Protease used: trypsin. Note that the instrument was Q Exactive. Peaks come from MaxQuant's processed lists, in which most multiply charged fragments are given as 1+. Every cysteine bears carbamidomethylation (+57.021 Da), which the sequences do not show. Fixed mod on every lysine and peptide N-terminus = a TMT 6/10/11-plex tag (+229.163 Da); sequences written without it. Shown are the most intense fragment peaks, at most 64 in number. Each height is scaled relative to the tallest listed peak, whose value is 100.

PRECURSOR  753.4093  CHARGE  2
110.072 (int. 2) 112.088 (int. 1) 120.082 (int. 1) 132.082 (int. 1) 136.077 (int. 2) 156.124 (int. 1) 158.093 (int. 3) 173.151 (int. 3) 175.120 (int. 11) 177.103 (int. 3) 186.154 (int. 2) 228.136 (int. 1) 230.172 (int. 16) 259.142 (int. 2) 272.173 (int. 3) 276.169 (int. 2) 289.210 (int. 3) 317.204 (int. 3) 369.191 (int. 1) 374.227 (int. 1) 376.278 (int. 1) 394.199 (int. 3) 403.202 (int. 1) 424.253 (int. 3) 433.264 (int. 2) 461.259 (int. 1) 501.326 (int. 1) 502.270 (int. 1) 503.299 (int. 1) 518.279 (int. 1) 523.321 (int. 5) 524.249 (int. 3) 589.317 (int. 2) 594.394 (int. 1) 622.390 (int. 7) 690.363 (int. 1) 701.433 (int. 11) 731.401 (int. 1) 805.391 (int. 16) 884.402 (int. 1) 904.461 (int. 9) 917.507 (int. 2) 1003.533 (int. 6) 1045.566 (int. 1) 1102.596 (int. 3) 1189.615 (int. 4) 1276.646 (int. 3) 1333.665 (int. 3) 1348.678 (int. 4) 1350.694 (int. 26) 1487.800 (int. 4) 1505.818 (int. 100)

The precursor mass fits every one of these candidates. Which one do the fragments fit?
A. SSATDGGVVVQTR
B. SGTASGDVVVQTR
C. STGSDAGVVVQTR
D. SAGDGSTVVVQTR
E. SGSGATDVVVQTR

E
For the b and y ions, the match counts are 10 for A, 12 for B, 10 for C, 10 for D and 17 for E.

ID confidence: very high, 99%
Marked peaks:
112.088  immonium R-NH3
158.093  y1-NH3
175.120  y1
230.172  tag ion
259.142  y2-NH3
276.169  y2
289.210  a1
317.204  b1
374.227  b2
433.264  a3
461.259  b3
503.299  y4
518.279  b4
589.317  b5
690.363  b6
701.433  y6
805.391  b7
904.461  b8
917.507  y8
1003.533  b9
1045.566  y10
1102.596  b10
1189.615  y12
1505.818  parent